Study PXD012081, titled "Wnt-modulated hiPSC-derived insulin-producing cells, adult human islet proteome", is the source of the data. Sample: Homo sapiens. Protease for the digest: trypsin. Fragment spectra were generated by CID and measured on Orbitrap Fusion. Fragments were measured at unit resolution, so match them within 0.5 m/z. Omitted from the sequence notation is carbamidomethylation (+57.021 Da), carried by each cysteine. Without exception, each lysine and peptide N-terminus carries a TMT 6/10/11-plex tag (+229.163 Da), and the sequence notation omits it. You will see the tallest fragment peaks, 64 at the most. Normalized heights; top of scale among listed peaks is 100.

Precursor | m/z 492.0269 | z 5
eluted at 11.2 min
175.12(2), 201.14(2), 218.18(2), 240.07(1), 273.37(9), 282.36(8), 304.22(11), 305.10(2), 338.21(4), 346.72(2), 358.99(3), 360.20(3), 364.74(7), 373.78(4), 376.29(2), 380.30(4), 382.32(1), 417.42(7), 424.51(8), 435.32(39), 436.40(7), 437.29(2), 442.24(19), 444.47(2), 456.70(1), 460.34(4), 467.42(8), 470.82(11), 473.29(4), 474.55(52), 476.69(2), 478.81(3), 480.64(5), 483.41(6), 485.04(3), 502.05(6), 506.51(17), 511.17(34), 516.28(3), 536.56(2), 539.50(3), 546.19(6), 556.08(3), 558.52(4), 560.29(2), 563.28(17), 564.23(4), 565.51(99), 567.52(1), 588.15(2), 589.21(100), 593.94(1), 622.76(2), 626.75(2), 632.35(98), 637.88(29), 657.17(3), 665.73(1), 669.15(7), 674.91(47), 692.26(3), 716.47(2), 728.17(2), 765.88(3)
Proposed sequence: HQHM[Oxidation]HDRDDLYAEQMER (98%)
Formula: C98[13C]4H155N32[15N]O34S2
Calculated mass: 2455.0960 Da
Share of listed intensity explained: 62%
Cleavages seen: 7 of 16
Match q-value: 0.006
From protein: FACT complex subunit SPT16 (SUPT16H, Q9Y5B9)
Protein positions: 754-770
Species: Homo sapiens
Neutral mass: 2455.098 Da
Marked peaks:
175.12(2) "?", 201.14(2) "?", 218.18(2) "?", 240.07(1) "?", 273.37(9) "?", 282.36(8) "?", 304.22(11) "y2", 305.10(2) "?", 338.21(4) "?", 346.72(2) "?", 358.99(3) "?", 360.20(3) "?", 364.74(7) "?", 373.78(4) "?", 376.29(2) "?", 380.30(4) "?", 382.32(1) "?", 417.42(7) "?", 424.51(8) "?", 435.32(39) "y3", 436.40(7) "y3 13C", 437.29(2) "?", 442.24(19) "?", 444.47(2) "?", 456.70(1) "?", 460.34(4) "?", 467.42(8) "a2", 470.82(11) "?", 473.29(4) "?", 474.55(52) "?", 476.69(2) "?", 478.81(3) "?", 480.64(5) "?", 483.41(6) "?", 485.04(3) "?", 502.05(6) "?", 506.51(17) "?", 511.17(34) "b10+++", 516.28(3) "?", 536.56(2) "?", 539.50(3) "?", 546.19(6) "?", 556.08(3) "?", 558.52(4) "?", 560.29(2) "?", 563.28(17) "y4", 564.23(4) "y4 13C", 565.51(99) "b11+++", 567.52(1) "?", 588.15(2) "?", 589.21(100) "b12+++", 593.94(1) "?", 622.76(2) "?", 626.75(2) "?", 632.35(98) "b3", 637.88(29) "?", 657.17(3) "?", 665.73(1) "?", 669.15(7) "?", 674.91(47) "b14+++", 692.26(3) "y5", 716.47(2) "?", 728.17(2) "?", 765.88(3) "b10++"